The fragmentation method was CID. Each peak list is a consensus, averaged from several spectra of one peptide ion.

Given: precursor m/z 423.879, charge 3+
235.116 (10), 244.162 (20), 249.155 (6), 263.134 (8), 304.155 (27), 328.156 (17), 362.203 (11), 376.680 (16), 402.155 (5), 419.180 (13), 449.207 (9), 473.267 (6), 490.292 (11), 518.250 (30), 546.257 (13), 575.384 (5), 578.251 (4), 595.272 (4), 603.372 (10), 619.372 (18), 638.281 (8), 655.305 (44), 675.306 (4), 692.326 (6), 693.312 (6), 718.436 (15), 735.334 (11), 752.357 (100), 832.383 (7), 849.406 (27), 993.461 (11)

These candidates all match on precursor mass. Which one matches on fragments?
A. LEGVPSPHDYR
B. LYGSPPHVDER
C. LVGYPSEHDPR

B
Count the b and y ions that match: 0 for A, 9 for B and 1 for C.

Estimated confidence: 99%
Interpreted peaks: {"PH internal": 235.116, "a2": 249.155, "y2": 304.155, "y5^2+": 328.156, "b7^2+": 376.680, "y3-17": 402.155, "y3": 419.180, "PHVD internal": 449.207, "b5": 518.250, "PPHVD internal": 546.257, "PHVDE internal": 578.251, "y5-17": 638.281, "y5": 655.305, "PPHVDE internal": 675.306, "y6-17": 735.334, "b7": 752.357, "y7-17": 832.383, "y7": 849.406, "y9": 993.461}